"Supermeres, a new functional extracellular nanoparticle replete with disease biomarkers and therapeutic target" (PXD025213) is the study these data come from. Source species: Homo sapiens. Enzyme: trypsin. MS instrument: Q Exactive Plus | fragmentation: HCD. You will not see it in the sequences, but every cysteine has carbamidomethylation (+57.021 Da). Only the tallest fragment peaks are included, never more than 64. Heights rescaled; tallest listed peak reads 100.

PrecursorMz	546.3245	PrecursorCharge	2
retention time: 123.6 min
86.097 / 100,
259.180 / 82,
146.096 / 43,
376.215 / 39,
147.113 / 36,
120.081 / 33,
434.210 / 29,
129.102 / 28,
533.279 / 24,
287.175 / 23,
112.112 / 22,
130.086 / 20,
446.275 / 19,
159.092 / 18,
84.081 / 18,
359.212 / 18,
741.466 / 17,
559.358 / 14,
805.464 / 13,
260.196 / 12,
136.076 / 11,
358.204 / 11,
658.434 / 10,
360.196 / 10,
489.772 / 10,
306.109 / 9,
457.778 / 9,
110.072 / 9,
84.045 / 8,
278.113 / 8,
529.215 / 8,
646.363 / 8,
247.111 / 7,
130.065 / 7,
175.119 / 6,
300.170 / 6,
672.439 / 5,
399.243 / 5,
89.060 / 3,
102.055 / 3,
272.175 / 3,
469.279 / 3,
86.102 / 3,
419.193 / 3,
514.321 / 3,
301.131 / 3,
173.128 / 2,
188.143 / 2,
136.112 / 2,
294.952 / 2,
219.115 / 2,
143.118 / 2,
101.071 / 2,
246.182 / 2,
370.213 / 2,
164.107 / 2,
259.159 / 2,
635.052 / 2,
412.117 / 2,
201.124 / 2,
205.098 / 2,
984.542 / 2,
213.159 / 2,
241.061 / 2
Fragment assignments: 147.113: y1; 260.196: y2; 446.275: y3; 559.358: y4; 658.434: y5; 805.464: y6; 287.175: b2; 434.210: b3; 533.279: b4; 646.363: b5; 129.102: y1-H2O; 130.086: y1-NH3; 741.466: y6-CH4SO; 370.213: b3-CH4SO; 469.279: b4-CH4SO; 112.112: a1; 259.180: a2; 514.321: prec-CH4SO++; 213.159: VL internal; 219.115: M[Oxidation]V-CO internal; 247.111: M[Oxidation]V internal; 272.175: LW-CO internal; 300.170: LW internal; 360.196: M[Oxidation]VL internal; 84.081: imm K-NH3; 86.097: imm L/I; 120.081: imm F; 159.092: imm W
Interpretation: [Delta:H(2)C(2)]-LFM[Oxidation]VLWLK [probable]
Mass error: +8.7 ppm
Bond coverage: 6 of 7
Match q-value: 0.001
Source protein: Chloride intracellular channel protein 1 (CLIC1, O00299)
Species: Homo sapiens
Measured neutral mass: 1090.634 Da